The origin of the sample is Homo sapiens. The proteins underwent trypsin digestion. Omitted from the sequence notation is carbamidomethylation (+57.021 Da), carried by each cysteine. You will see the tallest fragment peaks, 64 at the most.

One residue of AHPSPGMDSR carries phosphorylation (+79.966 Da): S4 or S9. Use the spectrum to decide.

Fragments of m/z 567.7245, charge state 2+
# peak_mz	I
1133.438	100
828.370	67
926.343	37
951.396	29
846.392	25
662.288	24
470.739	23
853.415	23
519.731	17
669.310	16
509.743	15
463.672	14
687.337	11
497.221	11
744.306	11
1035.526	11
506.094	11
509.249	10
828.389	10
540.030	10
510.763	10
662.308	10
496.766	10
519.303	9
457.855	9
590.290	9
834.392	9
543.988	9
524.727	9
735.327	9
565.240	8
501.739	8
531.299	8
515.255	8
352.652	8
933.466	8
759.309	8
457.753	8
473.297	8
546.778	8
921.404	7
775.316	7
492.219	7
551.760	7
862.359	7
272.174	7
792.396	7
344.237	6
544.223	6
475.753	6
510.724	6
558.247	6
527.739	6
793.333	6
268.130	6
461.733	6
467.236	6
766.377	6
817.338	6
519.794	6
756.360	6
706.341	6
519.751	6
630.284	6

The assignment to S4 agrees with y5 at 565.240 and y6 at 662.288, while the assignment to S9 does not. Result: site S4, AHPS(+79.97)PGMDSR.

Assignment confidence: very high
Annotation: 463.672 -> y8++; 565.240 -> y5; 662.288 -> y6; 775.316 -> b8-H3PO4; 828.370 -> y8-H3PO4; 862.359 -> b9-H3PO4; 926.343 -> y8